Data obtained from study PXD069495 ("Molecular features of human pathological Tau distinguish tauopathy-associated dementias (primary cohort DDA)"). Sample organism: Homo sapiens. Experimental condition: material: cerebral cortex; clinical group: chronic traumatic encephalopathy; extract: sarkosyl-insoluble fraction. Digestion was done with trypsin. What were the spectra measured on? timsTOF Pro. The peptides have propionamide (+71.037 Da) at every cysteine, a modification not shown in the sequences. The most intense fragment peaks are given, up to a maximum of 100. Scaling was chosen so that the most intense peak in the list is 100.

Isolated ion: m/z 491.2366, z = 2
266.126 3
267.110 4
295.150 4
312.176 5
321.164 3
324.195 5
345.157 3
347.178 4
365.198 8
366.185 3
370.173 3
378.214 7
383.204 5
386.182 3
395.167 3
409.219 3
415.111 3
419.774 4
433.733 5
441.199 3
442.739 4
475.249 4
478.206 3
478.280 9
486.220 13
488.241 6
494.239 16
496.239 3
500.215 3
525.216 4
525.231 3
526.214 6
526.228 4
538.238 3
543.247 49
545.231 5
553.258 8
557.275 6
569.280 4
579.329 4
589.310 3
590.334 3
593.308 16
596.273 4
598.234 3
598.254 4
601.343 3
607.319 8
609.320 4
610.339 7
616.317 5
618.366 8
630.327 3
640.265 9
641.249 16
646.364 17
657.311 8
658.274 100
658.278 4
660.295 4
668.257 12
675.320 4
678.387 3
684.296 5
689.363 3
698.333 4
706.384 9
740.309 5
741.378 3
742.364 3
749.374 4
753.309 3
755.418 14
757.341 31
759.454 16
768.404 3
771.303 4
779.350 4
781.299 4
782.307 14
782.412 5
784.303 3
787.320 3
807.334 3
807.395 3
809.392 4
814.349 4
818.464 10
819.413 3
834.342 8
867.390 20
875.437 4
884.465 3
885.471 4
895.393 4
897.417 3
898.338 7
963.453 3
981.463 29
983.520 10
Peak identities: y2 312.18 | y3 486.22 | y4 543.25 | y5 658.27 | y6 757.34 | b3 324.20 | b5 496.24 | b7 807.33 | y2-17 295.15 | y4-18 525.23 | y4-17 526.21 | y5-18 640.27 | y5-17 641.25 | y6-17 740.31 | y6-18(2+) 370.17 | b7-18(2+) 395.17 | a7 779.35
Interpretation: [Gln->pyro-Glu]-QLVDGCHR
Match probability: 0.99
Elemental formula: C40H64N14O13S
Calculated mass: 980.4498 Da
Precursor mass error: +9.0 ppm
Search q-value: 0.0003
Species: Homo sapiens
Observed mass: 980.459 Da